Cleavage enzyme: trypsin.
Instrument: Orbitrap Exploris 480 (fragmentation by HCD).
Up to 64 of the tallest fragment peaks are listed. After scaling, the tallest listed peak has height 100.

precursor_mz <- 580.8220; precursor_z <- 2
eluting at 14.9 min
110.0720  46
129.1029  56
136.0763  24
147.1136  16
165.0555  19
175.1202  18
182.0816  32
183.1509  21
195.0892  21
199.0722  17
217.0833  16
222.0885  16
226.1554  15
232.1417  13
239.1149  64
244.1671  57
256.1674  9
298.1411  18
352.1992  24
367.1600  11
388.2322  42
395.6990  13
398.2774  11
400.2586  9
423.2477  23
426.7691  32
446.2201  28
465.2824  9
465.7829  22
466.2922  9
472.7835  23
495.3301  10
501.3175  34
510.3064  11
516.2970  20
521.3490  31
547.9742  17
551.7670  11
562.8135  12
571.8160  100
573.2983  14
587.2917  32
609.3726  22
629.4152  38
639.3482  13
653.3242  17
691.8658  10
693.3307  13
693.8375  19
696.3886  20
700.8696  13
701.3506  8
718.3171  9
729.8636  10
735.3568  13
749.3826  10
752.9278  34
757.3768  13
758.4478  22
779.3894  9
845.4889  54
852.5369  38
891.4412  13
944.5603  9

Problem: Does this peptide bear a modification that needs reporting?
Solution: Negative.

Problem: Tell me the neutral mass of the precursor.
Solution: Neutral mass: 1159.629 Da; formula: (m/z − 1.00728) × 2.

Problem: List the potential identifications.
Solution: {"ESVSEKLGVGR": "very strong"}

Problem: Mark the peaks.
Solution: 571.8160 (prec-H2O 2+), 845.4889 (y8), 388.2322 (y4), 629.4152 (y6), 501.3175 (y5), 472.7835 (y9 2+), 423.2477 (y8 2+), 516.2970 (y10 2+), 175.1202 (y1), 298.1411 (b3-H2O), 199.0722 (b2-H2O), 217.0833 (b2), 232.1417 (y2), 398.2774 (internal KLGV), 944.5603 (y9)

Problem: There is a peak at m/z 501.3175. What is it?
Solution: Ion y5 is the peak at m/z 501.3175: the last 5 residues (LGVGR), charge 1+.

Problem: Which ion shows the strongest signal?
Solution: At m/z 571.8160 the ion is prec-H2O 2+, which denotes the whole peptide after loss of water.